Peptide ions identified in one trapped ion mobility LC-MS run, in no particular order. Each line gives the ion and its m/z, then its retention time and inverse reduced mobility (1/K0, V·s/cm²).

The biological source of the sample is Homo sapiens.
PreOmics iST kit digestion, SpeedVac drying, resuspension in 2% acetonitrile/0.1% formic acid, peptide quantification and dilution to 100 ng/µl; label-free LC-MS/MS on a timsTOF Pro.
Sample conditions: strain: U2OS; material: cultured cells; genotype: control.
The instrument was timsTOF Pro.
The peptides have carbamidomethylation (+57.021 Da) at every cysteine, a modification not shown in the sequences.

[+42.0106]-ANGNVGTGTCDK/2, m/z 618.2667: 18.0 min, 1/K0 0.908
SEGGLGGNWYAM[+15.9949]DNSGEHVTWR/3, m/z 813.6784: 19.9 min, 1/K0 1.014
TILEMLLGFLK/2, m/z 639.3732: 46.2 min, 1/K0 0.973
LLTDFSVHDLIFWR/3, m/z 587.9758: 34.4 min, 1/K0 0.858
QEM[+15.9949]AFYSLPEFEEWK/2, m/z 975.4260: 28.8 min, 1/K0 1.144
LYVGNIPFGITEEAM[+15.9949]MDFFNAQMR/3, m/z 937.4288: 43.6 min, 1/K0 1.081
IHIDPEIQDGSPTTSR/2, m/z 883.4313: 14.4 min, 1/K0 1.077
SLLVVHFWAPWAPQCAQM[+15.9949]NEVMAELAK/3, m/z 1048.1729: 35.8 min, 1/K0 1.074
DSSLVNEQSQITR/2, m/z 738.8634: 12.4 min, 1/K0 1.003
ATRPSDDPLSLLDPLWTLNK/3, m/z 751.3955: 35.6 min, 1/K0 0.887
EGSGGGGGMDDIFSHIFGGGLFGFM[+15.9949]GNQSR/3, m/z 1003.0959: 38.4 min, 1/K0 1.051
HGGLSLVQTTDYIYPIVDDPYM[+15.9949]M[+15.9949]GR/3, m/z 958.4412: 28.5 min, 1/K0 1.023
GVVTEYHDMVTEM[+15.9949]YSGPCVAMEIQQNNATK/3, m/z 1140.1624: 23.4 min, 1/K0 1.103
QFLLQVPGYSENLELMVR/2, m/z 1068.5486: 33.7 min, 1/K0 1.226
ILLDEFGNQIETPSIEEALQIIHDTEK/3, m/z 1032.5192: 39.0 min, 1/K0 1.170
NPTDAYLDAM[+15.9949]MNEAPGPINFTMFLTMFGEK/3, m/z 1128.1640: 44.7 min, 1/K0 1.112
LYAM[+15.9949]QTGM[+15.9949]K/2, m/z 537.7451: 1.5 min, 1/K0 0.855
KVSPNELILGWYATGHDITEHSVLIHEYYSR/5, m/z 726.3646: 30.7 min, 1/K0 0.985
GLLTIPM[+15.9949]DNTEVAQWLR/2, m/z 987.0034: 31.3 min, 1/K0 1.163
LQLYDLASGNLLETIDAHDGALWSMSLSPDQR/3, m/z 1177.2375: 38.8 min, 1/K0 1.139
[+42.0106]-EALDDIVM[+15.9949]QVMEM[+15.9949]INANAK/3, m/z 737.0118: 20.9 min, 1/K0 0.946
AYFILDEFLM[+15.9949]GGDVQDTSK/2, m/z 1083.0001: 34.5 min, 1/K0 1.220
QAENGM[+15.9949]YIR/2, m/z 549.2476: 4.7 min, 1/K0 0.882
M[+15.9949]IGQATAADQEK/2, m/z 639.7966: 4.0 min, 1/K0 0.940
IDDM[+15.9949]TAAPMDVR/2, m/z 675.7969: 12.3 min, 1/K0 0.941
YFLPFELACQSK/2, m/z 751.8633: 28.5 min, 1/K0 1.025
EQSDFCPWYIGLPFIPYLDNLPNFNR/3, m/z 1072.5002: 45.1 min, 1/K0 1.062
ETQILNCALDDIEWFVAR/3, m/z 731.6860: 41.1 min, 1/K0 0.948
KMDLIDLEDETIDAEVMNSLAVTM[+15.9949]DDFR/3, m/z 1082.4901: 38.5 min, 1/K0 1.104
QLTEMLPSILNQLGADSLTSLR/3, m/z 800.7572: 39.4 min, 1/K0 1.043
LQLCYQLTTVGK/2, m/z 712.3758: 21.2 min, 1/K0 1.020
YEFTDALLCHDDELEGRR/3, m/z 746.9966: 21.7 min, 1/K0 0.959
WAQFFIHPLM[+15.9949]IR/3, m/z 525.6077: 28.0 min, 1/K0 0.860
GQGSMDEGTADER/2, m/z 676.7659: 0.8 min, 1/K0 0.929
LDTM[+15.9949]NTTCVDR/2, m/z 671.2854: 6.5 min, 1/K0 0.955
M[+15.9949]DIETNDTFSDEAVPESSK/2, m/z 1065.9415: 15.9 min, 1/K0 1.177
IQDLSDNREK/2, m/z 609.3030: 1.4 min, 1/K0 0.912
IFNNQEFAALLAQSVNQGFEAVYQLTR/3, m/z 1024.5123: 47.0 min, 1/K0 1.089
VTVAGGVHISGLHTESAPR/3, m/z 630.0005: 15.2 min, 1/K0 0.972
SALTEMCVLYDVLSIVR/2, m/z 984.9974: 44.2 min, 1/K0 1.169
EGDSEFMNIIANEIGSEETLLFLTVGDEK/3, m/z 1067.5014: 46.8 min, 1/K0 1.087
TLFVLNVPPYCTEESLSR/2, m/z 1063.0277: 28.9 min, 1/K0 1.220
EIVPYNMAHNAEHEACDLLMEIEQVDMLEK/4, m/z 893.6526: 38.2 min, 1/K0 1.066
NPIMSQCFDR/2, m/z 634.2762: 14.3 min, 1/K0 0.931
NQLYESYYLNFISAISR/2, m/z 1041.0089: 36.2 min, 1/K0 1.212
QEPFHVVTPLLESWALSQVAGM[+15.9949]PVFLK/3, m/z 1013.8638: 39.2 min, 1/K0 1.099
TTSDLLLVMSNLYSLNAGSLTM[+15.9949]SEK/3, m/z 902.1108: 38.6 min, 1/K0 1.136
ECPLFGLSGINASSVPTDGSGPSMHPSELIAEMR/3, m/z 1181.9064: 31.9 min, 1/K0 1.115
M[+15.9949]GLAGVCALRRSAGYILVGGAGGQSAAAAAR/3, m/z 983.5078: 45.6 min, 1/K0 1.054
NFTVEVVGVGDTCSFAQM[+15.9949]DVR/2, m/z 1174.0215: 24.9 min, 1/K0 1.256
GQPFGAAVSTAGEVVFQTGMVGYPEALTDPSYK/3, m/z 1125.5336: 34.9 min, 1/K0 1.158
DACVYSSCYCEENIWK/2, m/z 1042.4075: 20.6 min, 1/K0 1.167
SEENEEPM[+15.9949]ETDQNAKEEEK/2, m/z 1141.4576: 4.3 min, 1/K0 1.198
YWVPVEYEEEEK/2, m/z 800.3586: 20.8 min, 1/K0 1.056
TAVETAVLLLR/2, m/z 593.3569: 25.1 min, 1/K0 0.969
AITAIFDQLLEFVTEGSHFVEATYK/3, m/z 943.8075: 47.0 min, 1/K0 1.158
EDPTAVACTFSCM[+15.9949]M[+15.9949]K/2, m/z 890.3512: 16.2 min, 1/K0 1.080
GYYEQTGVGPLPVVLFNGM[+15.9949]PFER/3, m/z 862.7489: 34.2 min, 1/K0 0.986
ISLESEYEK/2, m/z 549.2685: 12.4 min, 1/K0 0.893
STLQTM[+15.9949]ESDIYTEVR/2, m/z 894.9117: 17.7 min, 1/K0 1.112